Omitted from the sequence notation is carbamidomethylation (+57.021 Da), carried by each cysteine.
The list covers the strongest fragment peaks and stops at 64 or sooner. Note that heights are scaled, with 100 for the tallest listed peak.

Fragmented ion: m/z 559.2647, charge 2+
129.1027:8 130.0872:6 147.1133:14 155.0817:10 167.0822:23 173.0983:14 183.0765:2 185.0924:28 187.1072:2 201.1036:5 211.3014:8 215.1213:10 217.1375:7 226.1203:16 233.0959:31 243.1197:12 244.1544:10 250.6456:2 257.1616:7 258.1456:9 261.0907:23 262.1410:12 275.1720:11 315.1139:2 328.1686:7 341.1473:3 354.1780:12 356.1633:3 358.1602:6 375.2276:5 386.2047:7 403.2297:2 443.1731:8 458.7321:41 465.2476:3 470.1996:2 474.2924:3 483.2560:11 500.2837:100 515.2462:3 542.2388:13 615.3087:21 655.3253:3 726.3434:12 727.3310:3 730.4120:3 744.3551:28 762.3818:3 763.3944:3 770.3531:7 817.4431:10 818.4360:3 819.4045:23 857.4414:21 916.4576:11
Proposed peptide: EMIEDPQQK
Chance of being right: 0.99
Also possible: nothing close
Modifications: none | Calculated mass: 1116.5121 Da | Intensity explained: 55% | Protein: Citrate synthase (gltA, Q57CZ1) | Protein positions: 399-407 | Neutral mass: 1116.515 Da | Order not shown by the fragments: E1-M2
Ion assignments:
- 129.1027: y1-H2O
- 130.0872: y1-NH3
- 147.1133: y1
- 226.1203: int PQ
- 233.0959: a2
- 250.6456: y4++
- 257.1616: y2-H2O
- 258.1456: y2-NH3
- 261.0907: b2
- 275.1720: y2
- 341.1473: int DPQ
- 354.1780: int PQQ
- 356.1633: b3-H2O
- 358.1602: int IED
- 386.2047: y3-NH3
- 403.2297: y3
- 483.2560: y4-NH3
- 500.2837: y4
- 615.3087: y5
- 726.3434: y6-H2O
- 727.3310: y6-NH3
- 744.3551: y6
- 857.4414: y7

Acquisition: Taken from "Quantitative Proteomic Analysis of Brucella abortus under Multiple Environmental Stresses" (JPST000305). The analysed material came from Brucella abortus. Conditions of this sample: strain: 104-M; material: cells. The digesting enzyme was trypsin. Acquisition instrument: Q Exactive.